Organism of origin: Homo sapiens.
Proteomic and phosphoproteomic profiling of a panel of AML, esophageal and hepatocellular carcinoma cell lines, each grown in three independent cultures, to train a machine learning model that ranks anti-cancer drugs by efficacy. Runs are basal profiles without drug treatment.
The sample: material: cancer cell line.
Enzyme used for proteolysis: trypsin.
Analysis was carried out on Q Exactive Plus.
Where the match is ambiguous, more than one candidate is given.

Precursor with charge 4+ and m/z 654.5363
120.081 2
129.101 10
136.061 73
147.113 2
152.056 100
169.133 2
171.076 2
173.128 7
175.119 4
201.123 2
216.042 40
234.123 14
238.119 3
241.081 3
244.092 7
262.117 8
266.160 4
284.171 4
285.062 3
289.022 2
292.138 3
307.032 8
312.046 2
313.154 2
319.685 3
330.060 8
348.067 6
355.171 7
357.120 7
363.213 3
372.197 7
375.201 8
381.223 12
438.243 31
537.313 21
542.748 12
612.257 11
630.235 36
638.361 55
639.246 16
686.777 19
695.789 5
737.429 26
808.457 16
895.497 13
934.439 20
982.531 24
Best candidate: QSRPC[Carbamidomethyl]M[Oxidation]EENELY[Phospho]SSAVTVGPHK (favoured, 65%); QSRPC[Carbamidomethyl]M[Oxidation]EENELYS[Phospho]SAVTVGPHK (outside chance, 30%)
Same sequence; the site is what is uncertain.
Marked peaks (first sequence): y6 (638.36), Y(ph) immonium (216.04), b10-H2O^2 (630.24), y4 (438.24), y7 (737.43), y10 (982.53), y5 (537.31), b11-H2O^2 (686.78), b10^2 (639.25), y9 (895.50), y3 (381.22), b5-NH3 (612.26), y1-H2O (129.10), b3-NH3 (355.17), b3 (372.20), internal EN (244.09), internal LY[Phospho] (357.12), internal VT-CO (173.13), b11^2 (695.79), y2 (284.17), y2-H2O (266.16), internal GPH (292.14), y3-H2O (363.21), y6^2 (319.69), y1 (147.11), internal VT (201.12)